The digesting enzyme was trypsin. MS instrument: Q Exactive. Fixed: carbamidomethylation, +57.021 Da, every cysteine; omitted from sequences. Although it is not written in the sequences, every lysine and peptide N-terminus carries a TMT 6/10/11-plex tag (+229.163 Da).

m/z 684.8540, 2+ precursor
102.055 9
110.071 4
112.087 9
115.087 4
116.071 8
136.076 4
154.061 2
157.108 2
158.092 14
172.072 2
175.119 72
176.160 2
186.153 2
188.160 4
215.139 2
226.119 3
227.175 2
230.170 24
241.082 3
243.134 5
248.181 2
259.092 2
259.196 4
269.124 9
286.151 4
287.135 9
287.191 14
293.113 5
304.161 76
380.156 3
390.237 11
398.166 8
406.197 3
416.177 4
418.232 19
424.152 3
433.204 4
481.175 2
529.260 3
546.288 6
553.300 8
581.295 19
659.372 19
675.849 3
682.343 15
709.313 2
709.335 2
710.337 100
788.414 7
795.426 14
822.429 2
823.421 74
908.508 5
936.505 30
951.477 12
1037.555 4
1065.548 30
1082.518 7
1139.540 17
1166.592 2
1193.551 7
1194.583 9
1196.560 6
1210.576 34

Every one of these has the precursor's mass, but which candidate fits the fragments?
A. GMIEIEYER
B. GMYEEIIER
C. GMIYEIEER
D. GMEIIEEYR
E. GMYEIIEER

Candidate E, GMYEIIEER.

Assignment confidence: firm, 99%
Assignments:
imm E 102.055
imm R-NH3 112.087
imm Y 136.076
y1-H2O 157.108
y1-NH3 158.092
y1 175.119
int. EI-CO 215.139
int. II 227.175
whole tag 230.170
int. EE-H2O 241.082
int. EI 243.134
int. EE 259.092
a1 259.196
y2-H2O 286.151
y2-NH3 287.135
b1 287.191
int. YE 293.113
y2 304.161
a2 390.237
int. YEI 406.197
y3-NH3 416.177
b2 418.232
int. MYE 424.152
y3 433.204
y4-NH3 529.260
y4 546.288
a3 553.300
b3 581.295
y5 659.372
precursor-H2O^2 675.849
a4 682.343
b4 710.337
y6 788.414
a5 795.426
b5 823.421
a6 908.508
b6 936.505
y7 951.477
a7 1037.555
b7 1065.548
y8 1082.518
a8 1166.592
b8 1194.583